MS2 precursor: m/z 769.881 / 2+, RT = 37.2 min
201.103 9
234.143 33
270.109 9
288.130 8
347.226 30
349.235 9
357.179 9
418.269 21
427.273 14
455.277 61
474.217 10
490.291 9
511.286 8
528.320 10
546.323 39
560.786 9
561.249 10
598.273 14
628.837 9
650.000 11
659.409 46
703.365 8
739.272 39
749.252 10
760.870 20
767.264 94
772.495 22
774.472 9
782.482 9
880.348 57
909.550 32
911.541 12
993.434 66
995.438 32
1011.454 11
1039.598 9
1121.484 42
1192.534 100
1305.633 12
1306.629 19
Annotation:
234.14,y2 +SK
347.23,y3 +I
418.27,y4 +A
546.32,y5 +Q
659.41,y6 +L
772.50,y7 +L
909.55,y8 +H
455.28,y8^2+
767.26,b6
880.35,b7 +L
993.43,b8 +L
1121.48,b9 +Q
561.25,b9^2+
1192.53,b10 +A
1305.63,b11 +I
528.32,y5-H2O
511.29,y9-NH3^2+
749.25,b6-H2O
739.27,a6
760.87,p-H2O^2+
First choice: C[Pyro-carbamidomethyl]LEDEHLLQAISK [moderate, 70%]
Precursor neutral mass: 1537.747 Da

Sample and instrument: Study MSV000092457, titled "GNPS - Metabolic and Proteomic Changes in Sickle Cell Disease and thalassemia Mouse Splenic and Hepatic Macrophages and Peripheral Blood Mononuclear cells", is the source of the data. The sample material stems from Mus musculus. Sample conditions: material: spleen macrophages; health: beta-thalassemia; genotype: Hbbth3/+ (heterozygous beta1/beta2 globin deletion). Protease used: trypsin. The mass spectrometer was timsTOF Pro 2.